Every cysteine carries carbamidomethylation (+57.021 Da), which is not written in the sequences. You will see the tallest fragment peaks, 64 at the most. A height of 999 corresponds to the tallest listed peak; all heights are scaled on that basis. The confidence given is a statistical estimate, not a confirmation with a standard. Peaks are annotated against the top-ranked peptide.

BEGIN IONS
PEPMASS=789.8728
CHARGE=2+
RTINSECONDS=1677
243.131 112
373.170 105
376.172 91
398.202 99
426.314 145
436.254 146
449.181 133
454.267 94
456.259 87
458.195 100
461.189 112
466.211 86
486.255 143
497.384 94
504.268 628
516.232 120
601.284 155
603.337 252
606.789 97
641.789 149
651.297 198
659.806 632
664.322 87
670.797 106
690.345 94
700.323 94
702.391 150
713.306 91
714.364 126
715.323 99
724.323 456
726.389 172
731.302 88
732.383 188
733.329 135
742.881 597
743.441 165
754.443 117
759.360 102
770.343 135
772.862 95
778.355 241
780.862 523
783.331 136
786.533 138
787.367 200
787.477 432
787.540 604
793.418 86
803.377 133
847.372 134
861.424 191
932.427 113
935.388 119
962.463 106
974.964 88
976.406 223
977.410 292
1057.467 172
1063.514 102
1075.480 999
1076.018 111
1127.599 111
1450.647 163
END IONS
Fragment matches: y3 +DEL = 376.172, y4 +K = 504.268, y5 +V = 603.337, y6 +E = 732.383, y7 +E = 861.424, y8 +T = 962.463, y9 +T = 1063.514, y12 +EEE = 1450.647, b4 = 516.232, b7 +TTE = 847.372, b8 +E = 976.406, b9 +V = 1075.480, b11++ +KD = 659.806, b12++ +E = 724.323, y2-H2O = 243.131, y4-H2O = 486.255, y6-H2O = 714.364, b6-H2O = 700.323, b9-H2O = 1057.467, b11-NH3++ = 651.297, b12-H2O++ = 715.323, precursor-H2O++ = 780.862, internal KDE = 373.170, internal EETT = 461.189
ID: KEEETTEEVKDEL [99%]
Molecular formula: C65H107N15O30; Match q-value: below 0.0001; Observed mass: 1577.731 Da; Order taken from the database: none

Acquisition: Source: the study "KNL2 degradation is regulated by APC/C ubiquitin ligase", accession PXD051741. This one is from Arabidopsis thaliana. Experimental condition: extract: IgG bead affinity purification, in-gel tryptic digest. The peptides result from digestion with trypsin. MS instrument: maXis.